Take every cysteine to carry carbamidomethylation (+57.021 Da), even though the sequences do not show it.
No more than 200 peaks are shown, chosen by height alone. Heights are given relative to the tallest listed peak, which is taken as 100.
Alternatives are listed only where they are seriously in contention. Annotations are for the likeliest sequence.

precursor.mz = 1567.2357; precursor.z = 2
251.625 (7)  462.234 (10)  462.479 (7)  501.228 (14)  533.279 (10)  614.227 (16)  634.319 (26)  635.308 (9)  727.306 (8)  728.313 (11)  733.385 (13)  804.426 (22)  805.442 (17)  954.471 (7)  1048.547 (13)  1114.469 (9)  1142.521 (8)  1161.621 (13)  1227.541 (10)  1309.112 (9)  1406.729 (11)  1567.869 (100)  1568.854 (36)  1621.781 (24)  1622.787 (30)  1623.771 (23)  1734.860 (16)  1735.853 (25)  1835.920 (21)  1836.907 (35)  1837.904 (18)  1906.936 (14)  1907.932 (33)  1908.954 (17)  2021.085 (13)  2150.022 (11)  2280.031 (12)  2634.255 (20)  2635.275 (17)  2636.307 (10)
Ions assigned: 462.234 [y3] | 501.228 [b5] | 533.279 [y4] | 614.227 [internal-PEEEE] | 634.319 [y5] | 733.385 [y6] | 804.426 [y7] | 1048.547 [y9] | 1114.469 [b10] | 1161.621 [y10] | 1227.541 [b11] | 1621.781 [y14] | 1622.787 [y14 isotope] | 1734.860 [y15] | 1735.853 [y15 isotope] | 1835.920 [y16] | 1906.936 [y17]
Top hit: AVSNEPEEEELATLSEEDILMAVTAWEK (good, 90%)
Chemical formula: C135H213N31O52S | Calculated mass: 3132.4697 Da | Precursor error: -4.1 ppm | Share of listed intensity explained: 39% | Cleavages seen: 13 of 27 | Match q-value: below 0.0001 | Order not fixed by the main ion series: A1-E5, P6-E10, S15-D18, L20-M21, W26-K28

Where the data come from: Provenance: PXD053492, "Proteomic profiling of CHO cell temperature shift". Source organism: Cricetulus griseus. Recorded for this sample: strain: CHO-K1 (monoclonal antibody producing); material: cells; medium: SFM-II; treatment: 37 °C (no shift). Proteins were digested with trypsin. MS/MS on Orbitrap Eclipse, fragmentation by HCD.